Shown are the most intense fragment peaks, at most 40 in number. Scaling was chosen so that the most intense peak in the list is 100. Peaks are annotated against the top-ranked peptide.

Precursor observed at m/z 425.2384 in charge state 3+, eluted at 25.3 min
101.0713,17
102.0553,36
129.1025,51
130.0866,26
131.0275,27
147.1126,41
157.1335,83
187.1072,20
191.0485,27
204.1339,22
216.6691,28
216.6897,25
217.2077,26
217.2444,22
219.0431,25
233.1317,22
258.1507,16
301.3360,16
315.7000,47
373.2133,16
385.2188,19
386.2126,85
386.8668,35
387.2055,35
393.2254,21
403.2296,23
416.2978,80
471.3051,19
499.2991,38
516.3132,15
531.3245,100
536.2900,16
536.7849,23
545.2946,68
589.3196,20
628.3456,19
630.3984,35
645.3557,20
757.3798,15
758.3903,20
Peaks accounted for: {"imm. Q": 101.07, "imm. E": 102.06, "y1-H2O": 129.10, "y1-NH3": 130.09, "y1": 147.11, "y3-H2O": 385.22, "b3": 386.21, "y3": 403.23, "a4": 471.31, "b4": 499.30, "y4": 516.31, "b5": 628.35, "y5": 645.36, "b6": 757.38}
Proposed sequence: RTQLEEIQQK isolated at M+1, probable, 90%
Mods: none
Observed mass: 1272.693 Da (M+1 peak)
Order not fixed by the main ion series: R1-Q3

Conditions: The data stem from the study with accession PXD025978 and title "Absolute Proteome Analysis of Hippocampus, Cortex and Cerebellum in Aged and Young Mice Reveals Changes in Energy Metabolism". Material from Mus musculus was analysed. Brain regions lysed in SDS; MED FASP digestion with LysC then trypsin without cysteine alkylation; LC-MS/MS on Q Exactive HF; MaxQuant analysis with total protein approach quantification. Sample details: strain: C57BL/10J; extract: SDS lysate, MED FASP LysC and trypsin digest. The enzyme used for digestion was trypsin. The mass spectrometer used was Q Exactive HF, with HCD as the fragmentation method.